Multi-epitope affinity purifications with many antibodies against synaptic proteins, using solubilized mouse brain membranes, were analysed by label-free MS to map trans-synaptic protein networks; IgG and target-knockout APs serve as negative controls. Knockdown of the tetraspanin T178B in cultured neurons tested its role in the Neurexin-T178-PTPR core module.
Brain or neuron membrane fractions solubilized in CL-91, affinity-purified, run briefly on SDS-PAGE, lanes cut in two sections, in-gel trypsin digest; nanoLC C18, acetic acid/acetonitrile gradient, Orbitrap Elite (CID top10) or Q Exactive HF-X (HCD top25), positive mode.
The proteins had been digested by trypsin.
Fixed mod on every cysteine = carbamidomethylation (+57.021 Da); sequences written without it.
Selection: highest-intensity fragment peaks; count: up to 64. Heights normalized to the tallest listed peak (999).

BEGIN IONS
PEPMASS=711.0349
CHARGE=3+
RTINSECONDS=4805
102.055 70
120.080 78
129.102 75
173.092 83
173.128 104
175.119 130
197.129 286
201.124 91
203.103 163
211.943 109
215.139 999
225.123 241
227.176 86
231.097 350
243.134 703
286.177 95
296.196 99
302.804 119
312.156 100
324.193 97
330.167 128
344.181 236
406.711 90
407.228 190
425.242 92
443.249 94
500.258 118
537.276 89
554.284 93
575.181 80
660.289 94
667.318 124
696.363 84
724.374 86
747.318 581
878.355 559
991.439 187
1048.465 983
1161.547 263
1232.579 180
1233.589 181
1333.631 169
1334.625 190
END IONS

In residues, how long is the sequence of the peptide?
19 amino acid residues.

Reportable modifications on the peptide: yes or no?
No, nothing to report.

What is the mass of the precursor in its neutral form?
2130.083 Da = 3 × (m/z − 1.00728).

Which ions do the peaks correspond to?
{"y1": 175.119, "y4": 500.258, "y5": 660.289, "y6": 747.318, "y7": 878.355, "y8": 991.439, "y9": 1048.465, "y10": 1161.547, "y11": 1232.579, "y12": 1333.631, "y12++": 667.318, "b2": 243.134, "b4": 443.249, "b2-H2O": 225.123, "b3-H2O": 324.193, "b4-H2O": 425.242, "b5-H2O": 554.284, "a1": 102.055, "a2": 215.139, "TA internal": 173.092, "VT-CO internal": 173.128, "VT internal": 201.124, "TE-CO internal": 203.103, "IL internal": 227.176, "TE internal": 231.097, "LTA internal": 286.177, "VTE-H2O internal": 312.156, "VTE internal": 330.167, "TEI internal": 344.181, "y11 13C": 1233.589, "y12 13C": 1334.625}

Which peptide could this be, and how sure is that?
{"ELVTEILTALGLMSCSHTR": 0.99}